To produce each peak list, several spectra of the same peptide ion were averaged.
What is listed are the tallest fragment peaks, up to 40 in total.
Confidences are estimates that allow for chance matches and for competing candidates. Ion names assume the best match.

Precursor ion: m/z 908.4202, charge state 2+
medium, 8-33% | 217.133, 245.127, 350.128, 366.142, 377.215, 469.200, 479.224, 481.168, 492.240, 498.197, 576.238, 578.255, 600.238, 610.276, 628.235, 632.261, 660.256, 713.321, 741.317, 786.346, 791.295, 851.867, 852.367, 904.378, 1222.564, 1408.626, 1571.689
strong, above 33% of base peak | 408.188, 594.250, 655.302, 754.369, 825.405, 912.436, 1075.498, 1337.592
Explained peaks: y3 +MVK at 377.215, y4 +D at 492.240, y5 +Y at 655.302, y6 +V at 754.369, y7 +A at 825.405, y8 +S at 912.436, y9 +Y at 1075.498, y10 +F at 1222.564, y11 +D at 1337.592, y12 +A at 1408.626, y13 +Y at 1571.689, y13++ at 786.346, y14++ +M at 851.867, b2 +IM at 245.127, b3 +Y at 408.188, b4 +A at 479.224, b5 +D at 594.250, b6 +F at 741.317, b7 +Y at 904.378, b5-H2O at 576.238, a2 at 217.133, a6 at 713.321, int YAD at 350.128, int MYA at 366.142, int FYSA at 469.200, int MYAD at 481.168, y14++ M+1 at 852.367
Possible identities:
#1 IMYADFYSAVYDMVK [0.99]
Modified residues: none; Explained intensity: 90%; Bonds covered: 12 of 14

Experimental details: The sample comes from Zea mays. Which fragmentation method? CID.